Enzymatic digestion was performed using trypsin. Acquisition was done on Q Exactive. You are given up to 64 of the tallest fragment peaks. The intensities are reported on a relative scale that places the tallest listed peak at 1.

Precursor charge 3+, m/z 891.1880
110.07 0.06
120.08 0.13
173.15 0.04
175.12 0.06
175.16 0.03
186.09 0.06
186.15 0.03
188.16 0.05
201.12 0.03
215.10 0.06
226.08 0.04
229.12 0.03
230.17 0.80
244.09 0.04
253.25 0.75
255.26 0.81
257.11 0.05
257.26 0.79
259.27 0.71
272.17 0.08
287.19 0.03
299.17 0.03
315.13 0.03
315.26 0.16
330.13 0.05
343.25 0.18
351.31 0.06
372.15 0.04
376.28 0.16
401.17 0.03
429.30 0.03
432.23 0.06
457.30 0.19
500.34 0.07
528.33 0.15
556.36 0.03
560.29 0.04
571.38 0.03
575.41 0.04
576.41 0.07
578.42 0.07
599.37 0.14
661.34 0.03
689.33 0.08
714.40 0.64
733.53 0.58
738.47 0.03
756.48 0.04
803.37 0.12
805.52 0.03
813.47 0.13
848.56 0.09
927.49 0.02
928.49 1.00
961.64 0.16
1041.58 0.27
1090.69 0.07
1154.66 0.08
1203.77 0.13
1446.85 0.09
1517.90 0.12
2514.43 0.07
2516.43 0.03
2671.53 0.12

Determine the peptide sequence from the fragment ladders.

Charge 3+ and m/z 891.1880 put the neutral mass of the precursor at 2670.542 Da.

Take water plus a proton (19.018) as the start and read the y series from the C-terminus:
y1 376.28: +357.26 = K(+229.16)
y2 733.53: +357.25 = K(+229.16)
y3 848.56: +115.03 = D
y4 961.64: +113.08 = L/I
y5 1090.69: +129.05 = E
y6 1203.77: +113.08 = L/I
y8 1446.85: +243.08 = possibly D + Q, or E + N
y9 1517.90: +71.05 = A
From the last y ion to the whole peptide (MH+): 1153.65 = residues left unassigned

b ladder from the N-terminus, baseline proton = 1.007:
b1 343.25: +342.24 = L/I with the terminal +229.16
b2 457.30: +114.05 = N
b3 528.33: +71.03 = A
b4 599.37: +71.04 = A
b5 714.40: +115.03 = D
b6 813.47: +99.07 = V
b7 928.49: +115.02 = D
b8 1041.58: +113.09 = L/I
b9 1154.66: +113.08 = L/I

From these steps alone: (+229.16)-LNAADVDLLA(243.08 Da)LELDK(+229.16)K(+229.16). Each L may be isoleucine.

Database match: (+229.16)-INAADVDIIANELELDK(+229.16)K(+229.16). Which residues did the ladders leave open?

243.08 Da is NE, whose residues add up to 243.086.
The whole peptide comes to 2670.541 Da, against 2670.542 measured.

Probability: 99%
Fragment ions: internal NA (186.09) | internal DI-28 (201.12) | internal DV (215.10) | internal NE-18 (226.08) | internal DI (229.12) | intact tag (230.17) | internal NE (244.09) | internal IAN (299.17) | internal ANE (315.13) | a1 (315.26) | internal DVD (330.13) | b1 (343.25) | internal NAAD (372.15) | y1 (376.28) | internal ADVD (401.17) | a2 (429.30) | b2 (457.30) | a3 (500.34) | b3 (528.33) | a4 (571.38) | b4 (599.37) | b5 (714.40) | y2 (733.53) | b6 (813.47) | y3 (848.56) | b7 (928.49) | y4 (961.64) | b8 (1041.58) | y5 (1090.69) | b9 (1154.66) | y6 (1203.77) | y8 (1446.85) | y9 (1517.90) | precursor (2671.53)